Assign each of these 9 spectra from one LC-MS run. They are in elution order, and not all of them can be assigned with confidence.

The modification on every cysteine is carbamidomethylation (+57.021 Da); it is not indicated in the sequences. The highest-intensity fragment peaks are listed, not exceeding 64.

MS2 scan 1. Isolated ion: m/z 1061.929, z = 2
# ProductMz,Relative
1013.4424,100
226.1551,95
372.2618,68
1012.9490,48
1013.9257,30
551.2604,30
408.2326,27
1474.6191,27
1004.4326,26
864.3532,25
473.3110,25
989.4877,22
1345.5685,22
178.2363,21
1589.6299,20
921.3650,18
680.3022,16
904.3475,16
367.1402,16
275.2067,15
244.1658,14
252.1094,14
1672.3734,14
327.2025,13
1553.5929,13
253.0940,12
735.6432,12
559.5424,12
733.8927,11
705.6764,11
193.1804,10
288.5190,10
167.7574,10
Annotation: {"y2 +KK": 275.2067, "y3 +P": 372.2618, "y4 +T": 473.3110, "y8": 989.4877, "b5": 551.2604, "b6 +E": 680.3022, "y13-H3PO4": 1474.6191, "p-H3PO4²⁺": 1012.9490, "internal TPK": 327.2025, "internal NHD": 367.1402, "p-H3PO4²⁺ M+1": 1013.4424}
Possible identities:
1. LANHDEGS(+79.97)DDEEEETPKK: 90%

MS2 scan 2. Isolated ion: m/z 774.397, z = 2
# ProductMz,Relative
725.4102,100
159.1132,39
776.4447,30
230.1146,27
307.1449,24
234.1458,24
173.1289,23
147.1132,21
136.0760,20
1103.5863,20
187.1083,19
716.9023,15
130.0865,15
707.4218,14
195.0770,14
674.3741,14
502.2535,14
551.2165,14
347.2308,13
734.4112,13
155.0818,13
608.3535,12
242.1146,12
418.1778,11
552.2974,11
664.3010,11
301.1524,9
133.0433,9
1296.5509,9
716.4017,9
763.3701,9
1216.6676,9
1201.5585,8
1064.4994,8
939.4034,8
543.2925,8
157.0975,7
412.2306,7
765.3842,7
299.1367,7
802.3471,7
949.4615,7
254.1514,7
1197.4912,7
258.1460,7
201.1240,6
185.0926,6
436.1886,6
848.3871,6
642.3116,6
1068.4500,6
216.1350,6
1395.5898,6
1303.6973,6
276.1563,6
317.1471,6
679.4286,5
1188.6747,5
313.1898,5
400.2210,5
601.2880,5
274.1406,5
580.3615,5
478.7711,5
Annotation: {"y1 +K": 147.1132, "y2 +S": 234.1458, "y3 +L": 347.2308, "y6 +PTE": 674.3741, "b4": 412.2306, "b6 +PV": 608.3535, "b7 +V": 707.4218, "b11": 1201.5585, "b11²⁺": 601.2880, "y1-NH3": 130.0865, "y2-H2O": 216.1350, "b8-H3PO4": 776.4447, "b11-H3PO4": 1103.5863, "b11-H3PO4²⁺": 552.2974, "b12-H3PO4": 1216.6676, "b13-H3PO4": 1303.6973, "a6": 580.3615, "a7": 679.4286, "p-H3PO4²⁺": 725.4102, "internal PS-CO": 157.0975, "internal LS-CO": 173.1289, "internal PS": 185.0926, "internal LS": 201.1240}
Possible identities:
1. RAPSPVVS(+79.97)PTELSK: 99%

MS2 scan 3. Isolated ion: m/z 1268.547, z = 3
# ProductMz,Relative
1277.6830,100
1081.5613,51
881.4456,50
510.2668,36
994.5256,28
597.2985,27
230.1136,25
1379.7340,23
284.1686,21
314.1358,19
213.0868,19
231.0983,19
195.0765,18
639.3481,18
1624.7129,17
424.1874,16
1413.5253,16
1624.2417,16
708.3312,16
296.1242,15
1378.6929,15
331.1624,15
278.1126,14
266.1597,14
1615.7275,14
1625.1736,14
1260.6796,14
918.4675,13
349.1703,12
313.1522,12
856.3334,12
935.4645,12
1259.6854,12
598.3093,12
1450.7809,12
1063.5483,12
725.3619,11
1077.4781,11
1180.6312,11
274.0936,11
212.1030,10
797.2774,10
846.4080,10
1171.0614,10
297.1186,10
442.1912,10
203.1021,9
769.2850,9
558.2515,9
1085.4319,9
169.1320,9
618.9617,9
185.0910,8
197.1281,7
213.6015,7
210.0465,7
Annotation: {"y2 +HK": 284.1686, "y4 +PE": 510.2668, "y5 +S": 597.2985, "y6 +Q": 725.3619, "y8 +GV": 881.4456, "y9 +L": 994.5256, "y10 +S": 1081.5613, "y11 +V": 1180.6312, "y12 +P": 1277.6830, "y12²⁺": 639.3481, "b2 +ET": 231.0983, "y2-H2O": 266.1597, "y6-NH3": 708.3312, "y10-H2O": 1063.5483, "b2-H2O": 213.0868, "b3-H2O": 314.1358, "b4-H2O": 442.1912, "b20-H3PO4²⁺": 1085.4319, "a2": 203.1021, "internal PV-CO": 169.1320, "internal PS": 185.0910, "internal PV": 197.1281, "internal TQ-H2O": 212.1030, "internal TQ": 230.1136, "internal QSP": 313.1522, "internal TTQ": 331.1624, "internal PSNSAT": 558.2515}
Possible identities:
1. ETTQPETCDGHGCETVS(+79.97)PSNSATPVSLGVQSPEHK: 35%
2. ETTQPETCDGHGCETVSPSNSAT(+79.97)PVSLGVQSPEHK: 10%
3. ETTQPETCDGHGCETVSPS(+79.97)NSATPVSLGVQSPEHK: 10%
4. ETTQPETCDGHGCETVSPSNS(+79.97)ATPVSLGVQSPEHK: 10%
5. none of these: 35%
Same sequence; the site is what is uncertain.

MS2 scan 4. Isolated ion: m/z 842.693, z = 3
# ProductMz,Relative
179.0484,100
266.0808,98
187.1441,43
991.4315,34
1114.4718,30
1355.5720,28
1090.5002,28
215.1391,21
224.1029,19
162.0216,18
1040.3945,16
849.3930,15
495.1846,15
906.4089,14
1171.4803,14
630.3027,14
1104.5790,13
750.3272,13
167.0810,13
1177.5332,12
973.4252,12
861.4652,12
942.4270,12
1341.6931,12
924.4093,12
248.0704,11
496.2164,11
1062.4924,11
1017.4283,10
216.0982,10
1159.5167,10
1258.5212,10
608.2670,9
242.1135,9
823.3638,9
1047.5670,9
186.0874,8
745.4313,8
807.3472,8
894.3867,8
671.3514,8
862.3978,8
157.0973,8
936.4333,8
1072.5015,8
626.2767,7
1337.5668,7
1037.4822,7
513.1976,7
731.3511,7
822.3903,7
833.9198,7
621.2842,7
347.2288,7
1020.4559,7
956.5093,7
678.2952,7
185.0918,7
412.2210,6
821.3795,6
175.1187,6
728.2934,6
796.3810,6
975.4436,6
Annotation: {"y1 +C": 179.0484, "y2 +S": 266.0808, "y10": 1114.4718, "y12 +SG": 1258.5212, "y13²⁺ +P": 678.2952, "b2 +TL": 215.1391, "b11": 1171.4803, "b13 +PS": 1355.5720, "y2-H2O": 248.0704, "b4-H3PO4": 412.2210, "b10-H2O": 1040.3945, "b13-H2O": 1337.5668, "a2": 187.1441, "internal PS-CO": 157.0973, "internal PS-H2O": 167.0810, "internal PS": 185.0918, "internal QS": 216.0982, "internal PSG-H2O": 224.1029, "internal PSG": 242.1135, "internal PPGHTM": 621.2842}
Possible identities:
1. TLS(+79.97)QSSESGTLPSGPPGHTMEVSC: 30%
2. TLSQS(+79.97)SESGTLPSGPPGHTMEVSC: 20%
3. TLSQSS(+79.97)ESGTLPSGPPGHTMEVSC: 20%
4. TLSQSSES(+79.97)GTLPSGPPGHTMEVSC: 15%
5. none of these: 15%
Same sequence; the site is what is uncertain.

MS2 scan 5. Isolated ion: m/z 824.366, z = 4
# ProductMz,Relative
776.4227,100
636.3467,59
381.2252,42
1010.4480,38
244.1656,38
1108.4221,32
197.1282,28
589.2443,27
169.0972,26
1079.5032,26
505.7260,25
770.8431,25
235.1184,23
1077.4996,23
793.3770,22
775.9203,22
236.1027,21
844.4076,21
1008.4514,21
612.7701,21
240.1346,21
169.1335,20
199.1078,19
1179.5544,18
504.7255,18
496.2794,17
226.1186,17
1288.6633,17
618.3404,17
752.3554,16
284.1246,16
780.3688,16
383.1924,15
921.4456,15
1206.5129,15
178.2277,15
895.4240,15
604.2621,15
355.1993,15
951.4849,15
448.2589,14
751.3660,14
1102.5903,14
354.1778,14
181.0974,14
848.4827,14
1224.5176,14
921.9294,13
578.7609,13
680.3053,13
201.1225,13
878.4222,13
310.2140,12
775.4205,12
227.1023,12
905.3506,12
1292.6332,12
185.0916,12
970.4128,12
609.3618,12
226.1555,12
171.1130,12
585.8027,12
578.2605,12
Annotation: {"y3 +PHK": 381.2252, "y6 +PSA": 636.3467, "y7 +D": 751.3660, "y10 +PND": 1077.4996, "y18²⁺": 970.4128, "b2 +TP": 199.1078, "b9": 1008.4514, "b9²⁺": 504.7255, "b10²⁺ +F": 578.2605, "y6-H2O": 618.3404, "y15-H3PO4²⁺": 770.8431, "b2-H2O": 181.0974, "b11-H2O": 1224.5176, "b11-H2O²⁺": 612.7701, "b22-NH3²⁺": 1206.5129, "a2": 171.1130, "b10²⁺ M+1": 578.7609}
Possible identities:
1. TPSELHNDNFSLSTIAEGS(+79.97)HPNDDPSAPHK: 75%
2. TPSELHNDNFSLS(+79.97)TIAEGSHPNDDPSAPHK: 5%
3. none of these: 20%
Same sequence; the site is what is uncertain.

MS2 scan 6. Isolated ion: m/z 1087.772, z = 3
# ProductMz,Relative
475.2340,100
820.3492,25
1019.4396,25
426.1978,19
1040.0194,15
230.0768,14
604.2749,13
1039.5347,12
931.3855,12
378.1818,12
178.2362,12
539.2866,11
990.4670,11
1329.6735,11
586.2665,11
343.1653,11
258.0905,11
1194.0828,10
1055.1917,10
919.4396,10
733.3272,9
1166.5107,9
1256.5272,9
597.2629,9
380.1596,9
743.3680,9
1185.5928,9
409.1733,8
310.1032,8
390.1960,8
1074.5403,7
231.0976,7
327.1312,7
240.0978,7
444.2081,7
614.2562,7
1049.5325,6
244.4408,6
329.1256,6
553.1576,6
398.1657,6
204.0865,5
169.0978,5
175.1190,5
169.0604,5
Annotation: {"y3 +CAK": 378.1818, "y4 +P": 475.2340, "y5 +E": 604.2749, "y6 +E": 733.3272, "y7 +S": 820.3492, "y9 +AQ": 1019.4396, "y10 +F": 1166.5107, "y5-H2O": 586.2665, "y8-NH3": 931.3855, "b2-H2O": 169.0604, "b4-H2O": 398.1657, "b6-H2O": 597.2629, "internal PC": 258.0905, "internal PCA": 329.1256}
Possible identities:
1. EGTQQAS(+79.97)EGYFSQSQEEEFAQSEEPCAK: 25%
2. EGTQQASEGYFS(+79.97)QSQEEEFAQSEEPCAK: 25%
3. EGTQQASEGYFSQS(+79.97)QEEEFAQSEEPCAK: 20%
4. EGT(+79.97)QQASEGYFSQSQEEEFAQSEEPCAK: 10%
5. none of these: 20%
Same sequence; the site is what is uncertain.

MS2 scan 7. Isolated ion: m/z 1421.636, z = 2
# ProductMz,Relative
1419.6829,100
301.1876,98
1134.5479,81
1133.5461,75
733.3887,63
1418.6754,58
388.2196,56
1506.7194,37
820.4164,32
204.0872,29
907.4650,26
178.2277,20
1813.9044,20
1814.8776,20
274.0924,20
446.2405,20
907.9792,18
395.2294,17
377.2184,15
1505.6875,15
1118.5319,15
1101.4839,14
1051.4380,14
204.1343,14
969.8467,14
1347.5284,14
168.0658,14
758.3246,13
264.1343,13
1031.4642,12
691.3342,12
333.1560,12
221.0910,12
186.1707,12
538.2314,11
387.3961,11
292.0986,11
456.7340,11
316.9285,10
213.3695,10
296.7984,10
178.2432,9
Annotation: {"y2 +GK": 204.1343, "y3 +P": 301.1876, "y4 +S": 388.2196, "y7 +PTF": 733.3887, "y8 +S": 820.4164, "y11 +PSE": 1133.5461, "y14 +PST": 1418.6754, "y15 +S": 1505.6875, "b2 +GY": 221.0910, "b7-H2O": 758.3246, "internal PPLS": 395.2294, "y11 M+1": 1134.5479}
Possible identities:
1. GYSYFTGSS(+79.97)PPLSPSTPSESPTFSPGK: 50%
2. GYSYFTGSSPPLS(+79.97)PSTPSESPTFSPGK: 10%
3. GYSYFTGS(+79.97)SPPLSPSTPSESPTFSPGK: 10%
4. GYS(+79.97)YFTGSSPPLSPSTPSESPTFSPGK: 10%
5. none of these: 20%
Same sequence; the site is what is uncertain.

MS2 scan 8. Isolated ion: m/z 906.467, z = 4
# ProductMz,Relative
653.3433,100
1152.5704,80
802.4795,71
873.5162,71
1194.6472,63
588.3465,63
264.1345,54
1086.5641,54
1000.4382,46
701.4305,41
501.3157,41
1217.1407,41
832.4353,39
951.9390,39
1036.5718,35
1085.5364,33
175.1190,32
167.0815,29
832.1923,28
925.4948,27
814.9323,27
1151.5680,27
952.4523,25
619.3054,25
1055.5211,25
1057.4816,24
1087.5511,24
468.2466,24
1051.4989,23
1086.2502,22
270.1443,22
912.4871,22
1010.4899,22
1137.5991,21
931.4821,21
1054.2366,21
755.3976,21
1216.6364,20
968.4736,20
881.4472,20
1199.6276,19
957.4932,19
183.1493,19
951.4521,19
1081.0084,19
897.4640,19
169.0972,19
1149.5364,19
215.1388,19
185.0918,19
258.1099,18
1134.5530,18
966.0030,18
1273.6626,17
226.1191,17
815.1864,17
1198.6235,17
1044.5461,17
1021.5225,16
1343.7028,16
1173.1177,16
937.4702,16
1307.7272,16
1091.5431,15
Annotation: {"y1 +R": 175.1190, "y4 +PTK": 501.3157, "y5 +S": 588.3465, "y6 +L": 701.4305, "y7 +T": 802.4795, "y8 +A": 873.5162, "y9 +Y": 1036.5718, "y11 +GT": 1194.6472, "y12 +I": 1307.7272, "y17²⁺": 912.4871, "y22²⁺": 1173.1177, "y23²⁺ +S": 1216.6364, "b3-H3PO4": 270.1443, "b20-H2O²⁺": 1055.5211, "b22-H2O²⁺": 1149.5364, "y23²⁺ M+1": 1217.1407}
Possible identities:
1. VTS(+79.97)PPTVQSTISSSPIHQLSSTIGTYATLSPTKR: 55%
2. VT(+79.97)SPPTVQSTISSSPIHQLSSTIGTYATLSPTKR: 10%
3. VTSPPTVQS(+79.97)TISSSPIHQLSSTIGTYATLSPTKR: 5%
4. VTSPPTVQSTISSS(+79.97)PIHQLSSTIGTYATLSPTKR: 5%
5. none of these: 25%
Same sequence; the site is what is uncertain.
Probably mixed in: ADQELMTYSHDNIICGITSVSFSK (3+), giving y4 468.2466, y7 755.3976, y9 925.4948, y10 1085.5364

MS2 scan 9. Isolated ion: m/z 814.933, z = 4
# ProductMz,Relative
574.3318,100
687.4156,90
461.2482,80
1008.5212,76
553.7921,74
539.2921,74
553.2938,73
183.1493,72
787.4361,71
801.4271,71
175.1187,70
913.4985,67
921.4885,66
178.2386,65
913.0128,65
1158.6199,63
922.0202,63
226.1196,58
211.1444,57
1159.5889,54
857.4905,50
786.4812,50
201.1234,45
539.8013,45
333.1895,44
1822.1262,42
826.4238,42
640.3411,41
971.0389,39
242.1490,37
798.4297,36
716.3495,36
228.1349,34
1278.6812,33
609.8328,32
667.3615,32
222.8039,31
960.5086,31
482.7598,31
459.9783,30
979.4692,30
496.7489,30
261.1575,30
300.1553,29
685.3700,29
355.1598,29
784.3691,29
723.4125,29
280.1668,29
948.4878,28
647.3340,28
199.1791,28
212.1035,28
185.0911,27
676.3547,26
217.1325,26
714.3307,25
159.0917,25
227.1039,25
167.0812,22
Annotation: {"y1 +R": 175.1187, "y3 +TG": 333.1895, "y4 +Q": 461.2482, "y5 +L": 574.3318, "y6 +L": 687.4156, "y7 +V": 786.4812, "y10 +DQE": 1158.6199, "y15²⁺": 857.4905, "y17²⁺ +VQ": 971.0389, "y20²⁺ +S(+79.97)PL": 1159.5889, "b2 +IP": 211.1444, "b8": 826.4238, "b9-H2O": 921.4885, "b10-H3PO4": 1008.5212, "a2": 183.1493, "internal AGL": 242.1490}
Possible identities:
1. IPCVDAGLIS(+79.97)PLVQLLNSKDQEVLLQTGR: 90%

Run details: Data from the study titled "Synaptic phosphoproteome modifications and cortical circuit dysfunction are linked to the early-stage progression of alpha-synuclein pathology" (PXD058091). Taxonomy: Mus musculus. Experimental condition: strain: C57; material: sensorimotor cortex homogenate; treatment: monomeric alpha-synuclein (control); time: 3 months post-injection; extract: phosphopeptide enrichment (PolyMAC). The protease here was trypsin. Tandem mass spectra were obtained on Orbitrap Fusion Lumos by means of HCD fragmentation.